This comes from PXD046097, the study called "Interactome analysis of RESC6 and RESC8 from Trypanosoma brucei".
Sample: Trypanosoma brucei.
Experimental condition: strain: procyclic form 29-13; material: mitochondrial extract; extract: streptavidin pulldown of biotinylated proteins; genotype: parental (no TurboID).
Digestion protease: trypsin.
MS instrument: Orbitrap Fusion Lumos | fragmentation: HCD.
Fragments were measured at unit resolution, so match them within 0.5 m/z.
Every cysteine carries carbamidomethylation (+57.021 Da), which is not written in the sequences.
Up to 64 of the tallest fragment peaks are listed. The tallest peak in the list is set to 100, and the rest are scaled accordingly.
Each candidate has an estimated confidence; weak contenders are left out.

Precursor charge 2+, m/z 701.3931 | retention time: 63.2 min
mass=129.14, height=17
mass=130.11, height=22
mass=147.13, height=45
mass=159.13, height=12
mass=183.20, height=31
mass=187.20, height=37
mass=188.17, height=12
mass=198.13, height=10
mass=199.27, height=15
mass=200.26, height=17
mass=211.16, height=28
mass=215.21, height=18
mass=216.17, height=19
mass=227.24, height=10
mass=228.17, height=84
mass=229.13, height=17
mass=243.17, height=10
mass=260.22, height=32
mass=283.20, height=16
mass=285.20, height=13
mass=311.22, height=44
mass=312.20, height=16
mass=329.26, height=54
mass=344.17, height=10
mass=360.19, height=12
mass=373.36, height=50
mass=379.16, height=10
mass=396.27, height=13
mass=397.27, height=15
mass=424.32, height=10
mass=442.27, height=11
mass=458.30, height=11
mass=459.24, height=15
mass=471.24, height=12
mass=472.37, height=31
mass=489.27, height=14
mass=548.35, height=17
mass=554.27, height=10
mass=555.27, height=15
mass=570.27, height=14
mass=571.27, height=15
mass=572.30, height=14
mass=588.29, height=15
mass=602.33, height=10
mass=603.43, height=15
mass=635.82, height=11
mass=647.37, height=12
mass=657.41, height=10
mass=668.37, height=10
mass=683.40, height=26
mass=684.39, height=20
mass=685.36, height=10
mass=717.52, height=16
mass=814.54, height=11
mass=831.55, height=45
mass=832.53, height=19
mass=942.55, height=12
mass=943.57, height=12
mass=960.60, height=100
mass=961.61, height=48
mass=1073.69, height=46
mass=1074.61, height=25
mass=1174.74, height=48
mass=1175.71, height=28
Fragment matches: y1-H2O+ = 129.14 | y1-NH3+ = 130.11 | y1+ = 147.13 | a2+ = 200.26 | b2-NH3+ = 211.16 | b2+ = 228.17 | y2+ = 260.22 | b3-H2O+ = 311.22 | b3+ = 329.26 | y3+ = 373.36 | b4-H2O+ = 424.32 | b4+ = 442.27 | y4+ = 472.37 | b5-NH3+ = 554.27 | b5+ = 571.27 | y5+ = 603.43 | a6+ = 657.41 | b6-NH3+ = 668.37 | y6+ = 717.52 | y7-NH3+ = 814.54 | y7+ = 831.55 | y7+ isotope = 832.53 | y8-H2O+ = 942.55 | y8-NH3+ = 943.57 | y8+ = 960.60 | y8+ isotope = 961.61 | y9+ = 1073.69 | y9+ isotope = 1074.61 | y10+ = 1174.74 | y10+ isotope = 1175.71
Ranking: {"LNTLENNMVLLK": "99%"}
Precursor mass error: +1.4 ppm | Share of listed intensity explained: 64% | Bonds covered: 10 of 11 | Taxon: Trypanosoma brucei